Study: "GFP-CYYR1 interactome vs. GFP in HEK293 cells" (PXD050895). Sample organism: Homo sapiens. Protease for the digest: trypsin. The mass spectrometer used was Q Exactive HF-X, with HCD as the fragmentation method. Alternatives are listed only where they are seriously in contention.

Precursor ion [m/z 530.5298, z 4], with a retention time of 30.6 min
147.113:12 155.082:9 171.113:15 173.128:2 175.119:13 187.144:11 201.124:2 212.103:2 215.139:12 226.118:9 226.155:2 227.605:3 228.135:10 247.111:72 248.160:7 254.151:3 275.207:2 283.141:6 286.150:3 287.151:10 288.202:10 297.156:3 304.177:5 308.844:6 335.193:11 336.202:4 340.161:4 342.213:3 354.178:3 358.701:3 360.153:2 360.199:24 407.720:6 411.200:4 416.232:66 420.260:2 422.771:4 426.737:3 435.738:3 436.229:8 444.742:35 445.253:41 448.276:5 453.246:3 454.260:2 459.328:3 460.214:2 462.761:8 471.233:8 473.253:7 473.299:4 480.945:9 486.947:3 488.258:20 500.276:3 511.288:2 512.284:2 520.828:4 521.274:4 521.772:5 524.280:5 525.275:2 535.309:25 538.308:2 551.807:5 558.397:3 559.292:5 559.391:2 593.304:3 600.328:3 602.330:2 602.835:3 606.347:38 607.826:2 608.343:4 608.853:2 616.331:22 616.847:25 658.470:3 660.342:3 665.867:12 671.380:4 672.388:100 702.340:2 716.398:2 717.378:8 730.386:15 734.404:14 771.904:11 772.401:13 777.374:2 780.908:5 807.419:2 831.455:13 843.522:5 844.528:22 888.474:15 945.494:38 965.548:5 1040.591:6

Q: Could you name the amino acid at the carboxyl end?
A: Arginine [R].

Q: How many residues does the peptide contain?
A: Residue count: 19.

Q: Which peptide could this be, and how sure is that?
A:
1. VLRTPGNNLHEVETAQGQR 0.99

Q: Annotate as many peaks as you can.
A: 360.199 -> y3, 616.331 -> b11++, 488.258 -> y4, 730.386 -> b13++, 175.119 -> y1, 772.401 -> b14-NH3++, 665.867 -> b12++, 771.904 -> b14-H2O++, 471.233 -> y4-NH3, 780.908 -> b14++, 559.292 -> y5, 551.807 -> b10++, 965.548 -> b9, 286.150 -> y2-NH3, 660.342 -> y6, 426.737 -> b8++, 807.419 -> b15-H2O++

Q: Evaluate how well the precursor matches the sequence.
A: From the calculated m/z, 530.5305, an error of -1.4 ppm follows.

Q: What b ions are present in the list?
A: b8, b9, b10, b11, b12, b13 and b14.

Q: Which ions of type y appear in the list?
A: y1, y3, y4, y5 and y6.

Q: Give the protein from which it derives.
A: Probable RNA-binding protein EIF1AD (EIF1AD, Q8N9N8), residues 30 to 48.